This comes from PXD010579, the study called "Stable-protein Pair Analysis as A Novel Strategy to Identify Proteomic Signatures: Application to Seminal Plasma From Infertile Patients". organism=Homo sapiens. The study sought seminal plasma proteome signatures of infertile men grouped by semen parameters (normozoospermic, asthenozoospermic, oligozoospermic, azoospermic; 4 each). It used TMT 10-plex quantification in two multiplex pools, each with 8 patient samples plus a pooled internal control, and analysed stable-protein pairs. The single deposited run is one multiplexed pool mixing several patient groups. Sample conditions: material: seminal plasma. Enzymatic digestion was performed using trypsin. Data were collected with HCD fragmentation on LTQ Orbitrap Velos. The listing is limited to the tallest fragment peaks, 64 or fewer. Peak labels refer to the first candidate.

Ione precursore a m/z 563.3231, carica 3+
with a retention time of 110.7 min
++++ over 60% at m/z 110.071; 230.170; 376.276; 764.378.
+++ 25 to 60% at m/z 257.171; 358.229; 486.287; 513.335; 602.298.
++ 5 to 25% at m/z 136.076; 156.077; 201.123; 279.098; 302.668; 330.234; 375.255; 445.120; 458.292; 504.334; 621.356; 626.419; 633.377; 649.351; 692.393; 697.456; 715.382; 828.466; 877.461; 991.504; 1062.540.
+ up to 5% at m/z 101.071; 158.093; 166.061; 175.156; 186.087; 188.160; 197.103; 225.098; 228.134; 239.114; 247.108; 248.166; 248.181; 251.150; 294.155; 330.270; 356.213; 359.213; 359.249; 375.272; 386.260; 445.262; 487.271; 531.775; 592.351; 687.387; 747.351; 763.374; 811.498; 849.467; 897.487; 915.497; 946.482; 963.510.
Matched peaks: y(1) at 376.28; y(2) at 513.34; y(2)(2+) at 257.17; y(3) at 626.42; y(4) at 697.46; y(5) at 811.50; b(1) at 358.23; b(2) at 486.29; b(3) at 649.35; b(4) at 764.38; b(5) at 877.46; b(6) at 991.50; b(7) at 1062.54; y(1)-NH3 at 359.25; b(4)-NH3 at 747.35; a(1) at 330.23; a(2) at 458.29; a(3) at 621.36; a(5) at 849.47; a(6) at 963.51; int(NA-CO) at 158.09; int(NA) at 186.09; int(LN) at 228.13; int(LH) at 251.15; int(YD) at 279.10; Imm-Q at 101.07; Imm-H at 110.07; Imm-Y at 136.08; tag ion at 230.17
Assignment: (+229.16)-QQYDLNALHK(+229.16) (confidence 99%)
Modifications: a TMT 6/10/11-plex tag on the N-terminus and a TMT 6/10/11-plex tag on K10
Chemical formula: C70[13C]8H124N18[15N]2O21
Mass error: +0.9 ppm
Share of listed intensity explained: 76%
Specificity: one end was not made by the enzyme
Order not shown by the fragments: none